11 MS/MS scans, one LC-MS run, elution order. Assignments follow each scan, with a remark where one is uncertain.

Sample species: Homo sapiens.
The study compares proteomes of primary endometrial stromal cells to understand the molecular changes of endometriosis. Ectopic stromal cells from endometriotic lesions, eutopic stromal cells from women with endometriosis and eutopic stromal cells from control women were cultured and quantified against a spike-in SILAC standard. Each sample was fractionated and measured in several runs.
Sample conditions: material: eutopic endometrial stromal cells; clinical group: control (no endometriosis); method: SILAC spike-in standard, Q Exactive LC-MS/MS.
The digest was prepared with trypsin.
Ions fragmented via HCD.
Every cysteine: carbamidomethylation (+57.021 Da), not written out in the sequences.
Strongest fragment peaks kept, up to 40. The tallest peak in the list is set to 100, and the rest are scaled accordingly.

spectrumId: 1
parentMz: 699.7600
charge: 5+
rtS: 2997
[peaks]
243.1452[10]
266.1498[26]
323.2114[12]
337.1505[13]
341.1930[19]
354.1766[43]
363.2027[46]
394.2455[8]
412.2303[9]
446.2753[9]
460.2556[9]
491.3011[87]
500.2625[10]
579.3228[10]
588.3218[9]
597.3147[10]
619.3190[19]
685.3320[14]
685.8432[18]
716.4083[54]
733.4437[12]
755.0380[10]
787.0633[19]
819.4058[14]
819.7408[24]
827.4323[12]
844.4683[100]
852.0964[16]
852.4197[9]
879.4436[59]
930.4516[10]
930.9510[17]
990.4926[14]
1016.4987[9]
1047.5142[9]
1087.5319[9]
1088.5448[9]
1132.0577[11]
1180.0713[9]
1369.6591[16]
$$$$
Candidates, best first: {"KPPPAPQQPPPPPAPHPQQHPQQHPQNQAHGK picked at isotope +1": 0.85, "something else": 0.15}
Molecular formula: C156H233N51O42
Intensity explained: 80%
Bond coverage: 13 of 31
Measured neutral mass: 3493.764 Da (M+1 peak)
Order taken from the database: K1-P3, P4-A5, P6-Q7, P12-A14, P15-H16, P17-H20, P21-Q23, P25-Q28, H30-K32
Marked peaks: b8 844.4683, b5 491.3011, y8 879.4436, b7 716.4083, int(PPPA) 363.2027, int(PQQ) 354.1766, int(PPA) 266.1498, y22^3+i 819.7408, int(PPAPQQ) 619.3190, y3 341.1930, y21^3 787.0633, y16^2+i 930.9510, y12 1369.6591, y12^2 685.3320, y22^3 819.4058, b3 323.2114, b8-17 827.4323, int(PPAPH) 500.2625, int(PPPAPH) 597.3147, y16^2 930.4516, y9 1016.4987, int(PPPAP) 460.2556, y4 412.2303, y18^2 1047.5142, y21^2 1180.0713

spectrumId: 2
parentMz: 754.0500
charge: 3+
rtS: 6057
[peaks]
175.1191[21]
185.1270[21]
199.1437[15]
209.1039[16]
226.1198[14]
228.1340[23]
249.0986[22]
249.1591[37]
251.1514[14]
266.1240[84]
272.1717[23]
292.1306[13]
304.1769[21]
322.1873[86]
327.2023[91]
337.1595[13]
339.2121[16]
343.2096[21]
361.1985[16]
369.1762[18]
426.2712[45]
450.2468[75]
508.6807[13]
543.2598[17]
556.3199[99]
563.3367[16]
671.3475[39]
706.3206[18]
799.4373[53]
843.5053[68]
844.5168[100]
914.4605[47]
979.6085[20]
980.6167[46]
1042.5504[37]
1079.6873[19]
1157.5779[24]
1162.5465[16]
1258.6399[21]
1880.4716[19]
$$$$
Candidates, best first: {"LAHQIYQ(+0.98)FTDKDKDNVAPR": 0.70, "LAHQIYQFTDKDKDNVAPR picked at isotope +1": 0.25}
Measured neutral mass: 2259.128 Da
Marked peaks (top candidate): y5 556.3199, b3 322.1873, int(HQ) 266.1240, b4 450.2468, y7 799.4373, y8 914.4605, y6 671.3475, y9 1042.5504, y10 1157.5779, y2 272.1717, y1 175.1191, y3 343.2096, b3-18 304.1769, y11 1258.6399, b2 185.1270, int(AH) 209.1039, b5 563.3367, int(AHQ) 337.1595

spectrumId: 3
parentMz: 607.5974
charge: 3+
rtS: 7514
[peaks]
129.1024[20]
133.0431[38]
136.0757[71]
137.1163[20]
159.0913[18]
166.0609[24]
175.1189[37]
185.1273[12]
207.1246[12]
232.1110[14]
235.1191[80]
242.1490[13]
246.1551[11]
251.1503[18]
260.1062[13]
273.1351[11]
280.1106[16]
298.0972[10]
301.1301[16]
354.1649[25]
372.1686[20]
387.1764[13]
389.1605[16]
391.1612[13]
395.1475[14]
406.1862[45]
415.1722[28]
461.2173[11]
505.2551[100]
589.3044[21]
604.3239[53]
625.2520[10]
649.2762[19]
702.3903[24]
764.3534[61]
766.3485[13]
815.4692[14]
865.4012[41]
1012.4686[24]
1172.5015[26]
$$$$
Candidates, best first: {"(+43.01)-AYHPHCFTCVVCAR": 0.99}
Molecular formula: C77H113N25O21S3
Intensity explained: 69%
Bond coverage: 10 of 13
Measured neutral mass: 1819.770 Da
Order taken from the database: A1-H3, P4-H5
Marked peaks: y4 505.2551, int(HP) 235.1191, Imm-Y 136.0757, y6 764.3534, y5 604.3239, y3 406.1862, y7 865.4012, Imm-C(cam) 133.0431, y1 175.1189, b3 415.1722, y9 1172.5015, y8 1012.4686, int(YH) 301.1301, y3-17 389.1605, int(PHC) 395.1475, a3 387.1764, b2-18 260.1062, int(HP-28) 207.1246, int(YH-28) 273.1351, y2 246.1551, int(HC) 298.0972

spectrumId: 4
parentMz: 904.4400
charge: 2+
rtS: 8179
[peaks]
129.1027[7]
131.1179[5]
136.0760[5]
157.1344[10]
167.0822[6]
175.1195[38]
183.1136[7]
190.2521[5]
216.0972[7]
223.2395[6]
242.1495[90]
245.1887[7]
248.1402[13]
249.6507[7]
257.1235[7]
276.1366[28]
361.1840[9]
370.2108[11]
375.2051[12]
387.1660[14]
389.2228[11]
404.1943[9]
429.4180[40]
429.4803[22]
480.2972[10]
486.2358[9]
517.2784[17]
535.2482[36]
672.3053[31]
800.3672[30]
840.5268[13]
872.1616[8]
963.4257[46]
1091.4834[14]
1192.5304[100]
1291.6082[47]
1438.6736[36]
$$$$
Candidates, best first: {"GAIQFVTQYQHSSGQ(+0.98)R": 0.99}
Molecular formula: C78H118N24O26
Intensity explained: 73%
Bond coverage: 11 of 15
Measured neutral mass: 1806.865 Da
Order taken from the database: G1-I3, G14-Q15
Marked peaks: y10 1192.5304, b3 242.1495, y11 1291.6082, y8 963.4257, y1 175.1195, y12 1438.6736, y5 535.2482, y6 672.3053, y7 800.3672, int(QF) 276.1366, b5 517.2784, y9 1091.4834, int(QF-28) 248.1402, int(QFV) 375.2051, b4 370.2108, y3 361.1840, Imm-Y 136.0760

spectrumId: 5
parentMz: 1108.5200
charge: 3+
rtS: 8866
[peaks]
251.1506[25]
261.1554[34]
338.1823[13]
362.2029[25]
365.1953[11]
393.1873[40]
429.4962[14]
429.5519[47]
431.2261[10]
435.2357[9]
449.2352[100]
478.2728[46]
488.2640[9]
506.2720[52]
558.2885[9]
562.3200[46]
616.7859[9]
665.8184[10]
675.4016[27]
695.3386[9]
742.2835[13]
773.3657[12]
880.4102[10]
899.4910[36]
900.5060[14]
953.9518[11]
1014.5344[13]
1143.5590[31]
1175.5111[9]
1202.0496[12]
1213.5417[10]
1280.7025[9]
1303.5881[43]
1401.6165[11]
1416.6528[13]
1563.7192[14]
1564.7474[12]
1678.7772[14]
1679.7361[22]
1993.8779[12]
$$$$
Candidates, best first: {"APSHIYGGHSSHVTNVDFLCEDSHLISTGGK picked at isotope +1": 0.90}
Molecular formula: C143H216N42O48S
Intensity explained: 77%
Bond coverage: 17 of 30
Measured neutral mass: 3322.538 Da (M+1 peak)
Order taken from the database: A1-H4, Y6-H9, S10-V13, T14-N15, S23-H24, G29-K31
Marked peaks: y5 449.2352, b5 506.2720, a5 478.2728, y6 562.3200, y12 1303.5881, b4 393.1873, y9 899.4910, y3 261.1554, y11 1143.5590, y7 675.4016, int(HI) 251.1506, y4 362.2029, y14 1563.7192, y15 1678.7772, y10 1014.5344, int(SHI) 338.1823, b15^2 773.3657, y22^2 1202.0496, b18^2 953.9518, a4 365.1953, b13^2 665.8184, b12-18 1213.5417, b17^2 880.4102, y5-18 431.2261, int(PSHI) 435.2357, b5-18 488.2640

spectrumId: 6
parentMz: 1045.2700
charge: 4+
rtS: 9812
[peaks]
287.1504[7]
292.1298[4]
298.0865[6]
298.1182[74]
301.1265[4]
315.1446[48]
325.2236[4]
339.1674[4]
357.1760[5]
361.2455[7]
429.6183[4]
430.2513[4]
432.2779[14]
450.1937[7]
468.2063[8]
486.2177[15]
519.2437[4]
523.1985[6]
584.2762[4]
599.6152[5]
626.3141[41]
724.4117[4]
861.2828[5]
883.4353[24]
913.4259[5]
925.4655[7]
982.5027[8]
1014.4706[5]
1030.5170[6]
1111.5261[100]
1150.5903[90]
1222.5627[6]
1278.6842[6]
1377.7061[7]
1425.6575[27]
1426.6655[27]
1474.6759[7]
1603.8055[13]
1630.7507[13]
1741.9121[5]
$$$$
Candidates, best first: {"WQPTASEPVKDADPHFHHFLLSQTEKPAVCYQAITK picked at isotope +1": 0.85, "something else": 0.15}
Molecular formula: C190H282N50O55S
Intensity explained: 66%
Bond coverage: 9 of 35
Measured neutral mass: 4177.051 Da (M+1 peak)
Order taken from the database: W1-Q2, P3-A5, S6-D13, P14-E25, P27-A28, C30-Q32, I34-K36
Marked peaks: y10 1150.5903, b2-17 298.1182, b2 315.1446, int(PVKDAD) 626.3141, b13+i 1426.6655, b13 1425.6575, y7 883.4353, int(PTASE) 486.2177, y4 432.2779, y8 982.5027, a2 287.1504, y3 361.2455, b11-17 1222.5627, int(CYQA) 523.1985, y11 1278.6842, int(PTAS) 357.1760, b5 584.2762, int(PHFH) 519.2437, int(YQ) 292.1298, int(PVK) 325.2236

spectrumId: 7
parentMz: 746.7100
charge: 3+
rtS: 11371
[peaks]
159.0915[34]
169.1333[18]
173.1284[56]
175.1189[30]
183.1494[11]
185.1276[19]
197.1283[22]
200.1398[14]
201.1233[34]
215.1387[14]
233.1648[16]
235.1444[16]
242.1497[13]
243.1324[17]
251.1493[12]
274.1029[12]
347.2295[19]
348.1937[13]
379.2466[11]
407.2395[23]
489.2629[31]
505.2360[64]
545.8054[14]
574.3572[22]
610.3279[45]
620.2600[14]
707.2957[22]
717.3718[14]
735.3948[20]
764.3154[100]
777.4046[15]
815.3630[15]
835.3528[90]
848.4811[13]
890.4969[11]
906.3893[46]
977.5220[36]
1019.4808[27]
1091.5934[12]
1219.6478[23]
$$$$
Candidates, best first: {"SIFLHHLEIELAAGSDSNER": 0.99}
Molecular formula: C97H152N28O33
Intensity explained: 71%
Bond coverage: 14 of 19
Measured neutral mass: 2237.108 Da
Order taken from the database: S1-I2, L4-H6, S17-E19
Marked peaks: y7 764.3154, y8 835.3528, y4 505.2360, a2 173.1284, y9 906.3893, b10^2 610.3279, b8 977.5220, b2 201.1233, b8^2 489.2629, y1 175.1189, y10 1019.4808, b10 1219.6478, y6 707.2957, b6 735.3948, int(LA) 185.1276, int(LE) 243.1324, int(LE-28) 215.1387, b9^2 545.8054, y5 620.2600, b7 848.4811, b3 348.1937, int(LH) 251.1493

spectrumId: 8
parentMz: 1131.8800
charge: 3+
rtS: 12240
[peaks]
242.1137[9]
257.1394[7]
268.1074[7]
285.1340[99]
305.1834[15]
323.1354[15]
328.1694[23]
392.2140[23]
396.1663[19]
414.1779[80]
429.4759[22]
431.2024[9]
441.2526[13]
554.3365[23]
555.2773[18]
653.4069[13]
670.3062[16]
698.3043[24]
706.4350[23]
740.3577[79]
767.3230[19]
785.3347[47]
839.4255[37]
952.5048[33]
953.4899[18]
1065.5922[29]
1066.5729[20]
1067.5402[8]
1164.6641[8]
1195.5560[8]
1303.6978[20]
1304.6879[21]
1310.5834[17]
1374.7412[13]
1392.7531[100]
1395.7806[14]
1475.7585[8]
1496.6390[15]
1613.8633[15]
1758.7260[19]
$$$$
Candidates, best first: {"FHEFHSPALEDADFDNKPMVLLVGQYSTGK picked at isotope +1": 0.85, "FHEFHSPALEDADFDN(+0.98)KPMVLLVGQYSTGK": 0.05}
Molecular formula: C154H226N38O47S
Intensity explained: 79%
Bond coverage: 17 of 29
Measured neutral mass: 3392.618 Da (M+1 peak)
Order taken from the database: F1-H2, F4-H5, P7-E10, A12-D13, F14-D15, N16-K17, P18-M19, G24-Q25, T28-K30
Marked peaks (top candidate): y13 1392.7531, b2 285.1340, b3 414.1779, y7 740.3577, b6 785.3347, y8 839.4255, y9 952.5048, y10 1065.5922, b5 698.3043, y4 392.2140, int(PMVLL) 554.3365, int(PMV) 328.1694, b15 1758.7260, b6-18 767.3230, b3-18 396.1663, y5 555.2773, b11 1310.5834, a5 670.3062, y3 305.1834, b13 1496.6390, int(PMVLLV) 653.4069, int(PMVL) 441.2526, y13-18 1374.7412, b10 1195.5560, y11 1164.6641, a2 257.1394

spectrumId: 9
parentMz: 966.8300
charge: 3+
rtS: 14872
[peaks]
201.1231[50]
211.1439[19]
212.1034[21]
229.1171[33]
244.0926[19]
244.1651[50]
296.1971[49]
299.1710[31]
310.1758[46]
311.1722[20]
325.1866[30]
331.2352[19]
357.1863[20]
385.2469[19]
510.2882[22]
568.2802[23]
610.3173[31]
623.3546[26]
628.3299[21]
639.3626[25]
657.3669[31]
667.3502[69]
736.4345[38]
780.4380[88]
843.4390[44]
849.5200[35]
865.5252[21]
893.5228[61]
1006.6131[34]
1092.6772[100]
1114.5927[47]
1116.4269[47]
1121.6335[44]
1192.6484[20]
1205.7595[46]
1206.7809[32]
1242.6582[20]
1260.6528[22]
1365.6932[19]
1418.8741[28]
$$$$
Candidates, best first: {"RAEPNVLLLDAGDQYQGTIWFTVYK picked at isotope +1": 0.75, "RAEPNVLLLDAGDQ(+0.98)YQGTIWFTVYK": 0.15}
Measured neutral mass: 2897.468 Da (M+1 peak)
Marked peaks (top candidate): b7 780.4380, b6 667.3502, b8 893.5228, int(TV) 201.1231, y9 1114.5927, y2 310.1758, b10 1121.6335, y6 843.4390, b9 1006.6131, int(LD) 229.1171, y5 657.3669, y5-18 639.3626, b5 568.2802, y4 510.2882, int(PN) 212.1034, a8 865.5252, y10 1242.6582, int(PNV) 311.1722, b3 357.1863, b11 1192.6484, int(DQ) 244.0926

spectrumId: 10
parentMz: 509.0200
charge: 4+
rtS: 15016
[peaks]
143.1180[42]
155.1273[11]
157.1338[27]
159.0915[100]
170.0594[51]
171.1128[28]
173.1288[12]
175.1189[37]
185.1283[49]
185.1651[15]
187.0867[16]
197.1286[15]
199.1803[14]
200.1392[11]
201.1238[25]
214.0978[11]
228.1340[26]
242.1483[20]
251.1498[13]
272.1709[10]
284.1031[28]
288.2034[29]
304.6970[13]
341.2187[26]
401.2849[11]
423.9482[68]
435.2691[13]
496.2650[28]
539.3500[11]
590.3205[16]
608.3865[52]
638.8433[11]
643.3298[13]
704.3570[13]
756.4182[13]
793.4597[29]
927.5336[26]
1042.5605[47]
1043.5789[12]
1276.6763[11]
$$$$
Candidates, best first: {"WN(+0.98)LAAVTPHDFIEHILR": 0.75, "WNLAAVTPHDFIEHILR picked at isotope +1": 0.15}
Measured neutral mass: 2032.051 Da
Marked peaks (top candidate): Imm-W 159.0915, y8 1042.5605, y1 175.1189, y2 288.2034, b2-18 284.1031, y7 927.5336, int(AAV) 242.1483, y9^2 590.3205, y10^2 638.8433, y3 401.2849, y10 1276.6763

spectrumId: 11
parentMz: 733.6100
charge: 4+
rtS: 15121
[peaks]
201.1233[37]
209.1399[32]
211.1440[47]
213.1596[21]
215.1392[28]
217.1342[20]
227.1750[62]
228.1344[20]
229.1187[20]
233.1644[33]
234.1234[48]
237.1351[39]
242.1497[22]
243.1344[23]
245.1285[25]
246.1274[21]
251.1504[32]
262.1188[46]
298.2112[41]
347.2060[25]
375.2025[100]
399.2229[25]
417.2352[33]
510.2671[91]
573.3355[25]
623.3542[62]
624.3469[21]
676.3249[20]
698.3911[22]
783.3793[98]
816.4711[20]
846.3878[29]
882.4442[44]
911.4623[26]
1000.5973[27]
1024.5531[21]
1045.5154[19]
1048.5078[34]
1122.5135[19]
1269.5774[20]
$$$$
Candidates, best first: {"NFLIEPFVPHSQAEEFYVCIYATR picked at isotope +1": 0.90}
Molecular formula: C137H196N32O38S
Intensity explained: 38%
Bond coverage: 8 of 23
Measured neutral mass: 2930.411 Da (M+1 peak)
Order taken from the database: N1-F2, I4-F16, A22-R24
Marked peaks: b3 375.2025, y6 783.3793, y4 510.2671, y5 623.3542, a2 234.1234, b2 262.1188, y7 882.4442, y3 347.2060, y8 1045.5154